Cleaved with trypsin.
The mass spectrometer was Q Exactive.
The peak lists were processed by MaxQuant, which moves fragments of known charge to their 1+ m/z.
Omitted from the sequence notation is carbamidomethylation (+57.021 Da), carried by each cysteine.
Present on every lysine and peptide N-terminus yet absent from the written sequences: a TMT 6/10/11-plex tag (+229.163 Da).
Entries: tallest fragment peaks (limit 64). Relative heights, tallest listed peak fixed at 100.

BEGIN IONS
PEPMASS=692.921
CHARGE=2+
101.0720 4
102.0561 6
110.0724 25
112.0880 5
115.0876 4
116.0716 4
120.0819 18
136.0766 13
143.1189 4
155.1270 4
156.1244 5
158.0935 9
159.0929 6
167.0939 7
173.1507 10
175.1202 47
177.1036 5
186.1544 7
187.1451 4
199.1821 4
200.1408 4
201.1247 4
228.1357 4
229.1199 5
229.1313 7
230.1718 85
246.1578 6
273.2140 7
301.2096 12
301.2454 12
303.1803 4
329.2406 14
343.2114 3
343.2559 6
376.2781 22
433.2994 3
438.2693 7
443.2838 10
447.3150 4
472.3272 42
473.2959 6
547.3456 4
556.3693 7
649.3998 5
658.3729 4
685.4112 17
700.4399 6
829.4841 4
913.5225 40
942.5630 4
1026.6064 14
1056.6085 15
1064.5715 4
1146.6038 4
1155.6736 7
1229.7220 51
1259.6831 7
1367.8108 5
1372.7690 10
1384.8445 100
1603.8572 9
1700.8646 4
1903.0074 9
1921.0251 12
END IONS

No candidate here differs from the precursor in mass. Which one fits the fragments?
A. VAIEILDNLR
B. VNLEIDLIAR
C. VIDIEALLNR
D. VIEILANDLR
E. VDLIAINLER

Option B, VNLEIDLIAR.

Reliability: 99%
Peak annotations:
1384.84	prec
230.17	whole tag
175.12	y1
472.33	y4
913.52	b6
685.41	b4
1056.61	y9
1026.61	b7
329.24	b1
301.25	a1
443.28	b2
158.09	y1-NH3
229.13	y2-NH3
556.37	b3
102.06	imm(E)
246.16	y2
700.44	y6
112.09	imm(R-NH3)
942.56	y8
829.48	y7